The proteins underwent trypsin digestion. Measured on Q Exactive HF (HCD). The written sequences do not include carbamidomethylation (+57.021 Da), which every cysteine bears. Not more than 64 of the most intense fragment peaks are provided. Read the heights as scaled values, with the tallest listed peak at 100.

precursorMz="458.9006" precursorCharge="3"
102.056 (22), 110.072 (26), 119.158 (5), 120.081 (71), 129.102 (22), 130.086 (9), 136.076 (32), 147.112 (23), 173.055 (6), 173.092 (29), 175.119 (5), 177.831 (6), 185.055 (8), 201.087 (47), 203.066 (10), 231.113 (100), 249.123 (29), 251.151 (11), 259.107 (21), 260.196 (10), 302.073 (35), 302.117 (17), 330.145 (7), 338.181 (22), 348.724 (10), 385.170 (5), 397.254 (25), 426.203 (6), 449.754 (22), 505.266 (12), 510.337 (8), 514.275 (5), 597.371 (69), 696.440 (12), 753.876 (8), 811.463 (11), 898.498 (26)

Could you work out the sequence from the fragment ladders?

Given a precursor m/z of 458.9006 and a charge of 3+, the neutral mass equals 1373.680 Da.

y-ion ladder, read starting at the C-terminus, from H2O plus a proton (19.018):
y1 147.112: +128.094 = K
y2 260.196: +113.084 = L/I
y3 397.254: +137.058 = H
y4 510.337: +113.083 = L/I
y5 597.371: +87.034 = S
y6 696.440: +99.069 = V
y7 811.463: +115.023 = D
y8 898.498: +87.035 = S
Going from the last y ion to the whole peptide (MH+): 476.19 = an open gap

Putting the steps together: <gap 476.19>SDVSLHLK. This is not a full sequence. Mass does not tell L from I, so L stands for either.

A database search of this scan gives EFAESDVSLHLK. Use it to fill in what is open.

EFAE accounts for the 476.19 gap (calc. 476.191).
The peptide's calculated mass is 1373.683 Da.

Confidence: very strong, 99%
Explained peaks: a1 102.06; immonium H 110.07; immonium F 120.08; y1-H2O 129.10; y1-NH3 130.09; y1 147.11; int AE-CO 173.09; int SD-H2O 185.06; int AE 201.09; int SD 203.07; a2 249.12; int LH 251.15; b2-H2O 259.11; y2 260.20; b3-H2O 330.15; int SLH 338.18; y6 2+ 348.72; y3 397.25; y8 2+ 449.75; y9-H2O 2+ 505.27; y4 510.34; y9 2+ 514.28; y5 597.37; y6 696.44; y7 811.46; y8 898.50